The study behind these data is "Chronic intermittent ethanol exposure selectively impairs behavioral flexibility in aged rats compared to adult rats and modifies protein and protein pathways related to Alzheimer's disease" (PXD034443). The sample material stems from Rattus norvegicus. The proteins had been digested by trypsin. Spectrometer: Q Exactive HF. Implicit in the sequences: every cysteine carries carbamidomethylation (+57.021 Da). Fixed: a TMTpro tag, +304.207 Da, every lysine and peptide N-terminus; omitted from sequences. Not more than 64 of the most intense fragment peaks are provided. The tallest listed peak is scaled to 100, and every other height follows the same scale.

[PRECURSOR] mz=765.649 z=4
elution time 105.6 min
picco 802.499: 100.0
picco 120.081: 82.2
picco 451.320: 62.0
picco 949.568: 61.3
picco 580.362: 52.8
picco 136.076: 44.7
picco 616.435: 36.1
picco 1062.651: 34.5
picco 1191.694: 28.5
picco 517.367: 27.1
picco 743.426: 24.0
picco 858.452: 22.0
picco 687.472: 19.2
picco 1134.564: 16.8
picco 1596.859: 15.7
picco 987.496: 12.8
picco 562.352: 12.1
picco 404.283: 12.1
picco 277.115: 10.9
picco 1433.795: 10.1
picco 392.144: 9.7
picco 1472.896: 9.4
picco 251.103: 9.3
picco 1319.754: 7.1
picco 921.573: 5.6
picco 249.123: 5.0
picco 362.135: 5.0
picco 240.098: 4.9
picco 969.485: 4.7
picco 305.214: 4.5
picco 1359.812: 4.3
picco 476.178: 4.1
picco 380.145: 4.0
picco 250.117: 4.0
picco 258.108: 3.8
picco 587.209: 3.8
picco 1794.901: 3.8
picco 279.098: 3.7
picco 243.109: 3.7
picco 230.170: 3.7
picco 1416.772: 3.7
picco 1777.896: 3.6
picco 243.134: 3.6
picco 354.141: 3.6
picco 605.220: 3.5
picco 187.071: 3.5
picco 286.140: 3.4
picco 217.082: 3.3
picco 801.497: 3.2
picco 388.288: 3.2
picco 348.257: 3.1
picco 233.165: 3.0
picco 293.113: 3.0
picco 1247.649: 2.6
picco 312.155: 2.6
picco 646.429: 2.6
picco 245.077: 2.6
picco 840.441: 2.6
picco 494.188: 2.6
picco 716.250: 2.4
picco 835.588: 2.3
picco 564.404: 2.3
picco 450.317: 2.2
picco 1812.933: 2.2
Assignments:
802.50  b5
120.08  imm. F
451.32  y1
949.57  b6
580.36  y2
136.08  imm. Y
616.44  b3
1062.65  b7
1191.69  b8
517.37  b2
743.43  y3
858.45  y4
687.47  b4
1134.56  y6
1596.86  b11
987.50  y5
562.35  y2-H2O
404.28  b1
1433.80  b10
392.14  int. FED
251.10  int. YD-CO
1319.75  b9
921.57  a6
362.14  int. YDT-H2O
240.10  int. EQ-H2O
969.49  y5-H2O
305.21  intact tag
380.15  int. YDT
258.11  int. EQ
279.10  int. YD
243.11  int. QN
1416.77  b10-NH3
243.13  int. LE
187.07  int. AD
286.14  int. VAD
217.08  int. DT
293.11  int. YE
1247.65  y7
245.08  int. ED
840.44  y4-H2O
494.19  int. NYDT
1812.93  b13
Peptide matches:
1) VLVADFLEQNYDTIFEDYEK (99%)
Molecular formula: C129[13C]14H213N25[15N]4O44
Monoisotopic mass: 3058.5672 Da
Share of listed intensity explained: 90%
Cleavages seen: 18 of 19
Neutral mass: 3058.567 Da
Stretches of unproven order: D12-T13